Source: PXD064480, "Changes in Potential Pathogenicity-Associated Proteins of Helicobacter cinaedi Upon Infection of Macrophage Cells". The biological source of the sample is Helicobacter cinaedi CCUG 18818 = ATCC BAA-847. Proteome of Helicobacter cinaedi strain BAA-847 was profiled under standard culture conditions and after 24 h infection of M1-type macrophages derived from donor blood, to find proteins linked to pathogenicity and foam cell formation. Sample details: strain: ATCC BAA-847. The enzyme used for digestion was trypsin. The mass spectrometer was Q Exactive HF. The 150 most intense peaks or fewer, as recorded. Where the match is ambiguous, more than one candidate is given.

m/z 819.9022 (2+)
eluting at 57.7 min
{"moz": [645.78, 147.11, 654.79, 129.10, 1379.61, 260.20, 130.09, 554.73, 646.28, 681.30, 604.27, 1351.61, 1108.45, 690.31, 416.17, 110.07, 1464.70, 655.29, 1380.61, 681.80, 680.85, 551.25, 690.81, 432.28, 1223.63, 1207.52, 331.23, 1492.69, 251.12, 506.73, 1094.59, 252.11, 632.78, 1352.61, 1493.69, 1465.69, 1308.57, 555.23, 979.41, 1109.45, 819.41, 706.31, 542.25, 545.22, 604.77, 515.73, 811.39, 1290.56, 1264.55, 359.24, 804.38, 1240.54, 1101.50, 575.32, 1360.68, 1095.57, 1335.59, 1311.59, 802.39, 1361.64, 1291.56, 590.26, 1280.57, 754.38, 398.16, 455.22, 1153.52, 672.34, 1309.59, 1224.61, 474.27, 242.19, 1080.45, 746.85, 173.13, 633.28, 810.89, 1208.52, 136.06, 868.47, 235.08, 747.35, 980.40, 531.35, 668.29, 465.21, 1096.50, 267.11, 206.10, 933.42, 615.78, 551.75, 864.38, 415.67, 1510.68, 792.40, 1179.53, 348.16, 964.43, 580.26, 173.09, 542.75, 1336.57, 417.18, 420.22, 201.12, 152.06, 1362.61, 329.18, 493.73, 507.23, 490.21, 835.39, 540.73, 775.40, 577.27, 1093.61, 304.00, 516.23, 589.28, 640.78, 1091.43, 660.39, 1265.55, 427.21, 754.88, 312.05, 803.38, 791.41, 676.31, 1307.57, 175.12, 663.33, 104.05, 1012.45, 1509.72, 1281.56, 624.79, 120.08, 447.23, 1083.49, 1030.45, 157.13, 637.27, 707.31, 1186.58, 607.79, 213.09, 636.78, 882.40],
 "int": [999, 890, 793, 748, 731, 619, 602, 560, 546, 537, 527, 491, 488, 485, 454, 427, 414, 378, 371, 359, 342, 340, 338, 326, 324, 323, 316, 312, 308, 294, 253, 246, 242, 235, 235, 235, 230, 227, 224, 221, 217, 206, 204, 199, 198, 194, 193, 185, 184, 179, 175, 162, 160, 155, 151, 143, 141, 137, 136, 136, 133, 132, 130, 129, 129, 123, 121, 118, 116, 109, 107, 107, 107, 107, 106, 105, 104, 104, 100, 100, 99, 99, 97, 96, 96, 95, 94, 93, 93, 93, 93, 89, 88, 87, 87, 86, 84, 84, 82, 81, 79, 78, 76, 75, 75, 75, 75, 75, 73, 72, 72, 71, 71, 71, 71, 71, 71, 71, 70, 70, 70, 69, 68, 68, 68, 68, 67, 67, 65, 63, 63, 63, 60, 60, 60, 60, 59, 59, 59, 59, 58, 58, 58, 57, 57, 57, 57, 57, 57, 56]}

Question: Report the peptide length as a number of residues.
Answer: Residues: 13.

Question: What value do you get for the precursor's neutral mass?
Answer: 1637.790 Da, the result of (m/z minus 1.00728) times 2.

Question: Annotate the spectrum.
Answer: b10-18(2+) at 645.78, y1 at 147.11, b10(2+) at 654.79, y1-18 at 129.10, b11 at 1379.61, y2 at 260.20, y1-17 at 130.09, b8(2+) at 554.73, b10-18(2+) 13C at 646.28, b11-18(2+) at 681.30, b9(2+) at 604.27, a11 at 1351.61, b8 at 1108.45, b11(2+) at 690.31, b3 at 416.17, imm H at 110.07, a12 at 1464.70, b10(2+) 13C at 655.29, b11 13C at 1380.61, b11-18(2+) 13C at 681.80, y11(2+) at 680.85, b11(2+) 13C at 690.81, y4 at 432.28, y10 at 1223.63, b9 at 1207.52, y3 at 331.23, b12 at 1492.69, a2 at 251.12, y9 at 1094.59, a11 13C at 1352.61, b12 13C at 1493.69, a12 13C at 1465.69, b10 at 1308.57, b8(2+) 13C at 555.23, b7 at 979.41, b8 13C at 1109.45, b4 at 545.22, b9(2+) 13C at 604.77, p-17(2+) at 811.39, b10-18 at 1290.56, y11 at 1360.68, b10-18 13C at 1291.56, a10 at 1280.57, y12(2+) at 754.38, b3-18 at 398.16, y2-18 at 242.19, a8 at 1080.45, b12(2+) at 746.85, internal VT-28 at 173.13, p-18(2+) at 810.89, b9 13C at 1208.52, b12(2+) 13C at 747.35, y5 at 531.35, internal HE at 267.11, b6 at 864.38, a9 at 1179.53, internal TA at 173.09, b3 13C at 417.18, internal VT at 201.12, b7(2+) at 490.21, b8-17 at 1091.43, y6 at 660.39, y12(2+) 13C at 754.88, imm M at 104.05, imm F at 120.08

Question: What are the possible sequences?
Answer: MFHEYRDEVTALK
P(correct): 0.99

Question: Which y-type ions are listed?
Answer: y1, y2, y3, y4, y5, y6, y9, y10, y11 and y12.

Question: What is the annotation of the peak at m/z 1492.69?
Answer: The peak at m/z 1492.69 comes from b12, that is, the first 12 residues (MFHEYRDEVTAL), charge 1+.

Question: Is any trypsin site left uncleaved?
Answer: Missed cleavage count: 1; located after R6.